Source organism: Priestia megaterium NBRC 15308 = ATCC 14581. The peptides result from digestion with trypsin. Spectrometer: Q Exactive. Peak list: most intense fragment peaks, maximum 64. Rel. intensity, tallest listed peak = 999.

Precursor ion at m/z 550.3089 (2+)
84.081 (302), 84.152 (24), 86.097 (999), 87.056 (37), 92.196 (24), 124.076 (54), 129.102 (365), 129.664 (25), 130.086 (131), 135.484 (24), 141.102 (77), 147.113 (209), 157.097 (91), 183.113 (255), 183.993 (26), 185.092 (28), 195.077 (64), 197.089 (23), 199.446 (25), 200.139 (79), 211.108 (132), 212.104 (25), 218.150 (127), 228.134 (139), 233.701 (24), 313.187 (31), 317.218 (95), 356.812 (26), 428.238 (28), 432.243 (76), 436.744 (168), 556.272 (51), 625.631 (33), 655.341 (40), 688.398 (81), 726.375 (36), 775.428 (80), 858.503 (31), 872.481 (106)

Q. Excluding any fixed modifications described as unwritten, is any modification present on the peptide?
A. No, none to report.

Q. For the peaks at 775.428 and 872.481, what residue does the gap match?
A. A difference of 97.053 is observed; it matches proline (P), residue mass 97.053.

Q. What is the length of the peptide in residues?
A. A total of 10 residues.

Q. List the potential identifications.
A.
- INPSKQDVAK [99%]

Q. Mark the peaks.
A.
84.081: immonium K-NH3
86.097: immonium L/I
87.056: immonium N
129.102: y1-H2O
130.086: y1-NH3
147.113: y1
157.097: int(PS-CO)
185.092: int(PS)
200.139: a2
211.108: b2-NH3
212.104: int(NP)
218.150: y2
228.134: b2
313.187: int(PSK)
317.218: y3
432.243: y4
436.744: y8^2
556.272: int(PSKQD)
655.341: int(PSKQDV)
688.398: y6
775.428: y7
872.481: y8

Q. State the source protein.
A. Cell wall-associated protease (wprA, A0A0B6AKP5), residues 62 to 71.

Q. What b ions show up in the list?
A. b2.

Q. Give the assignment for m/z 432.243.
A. The peak at m/z 432.243 belongs to y4, i.e. the last 4 residues (DVAK), charge 1+.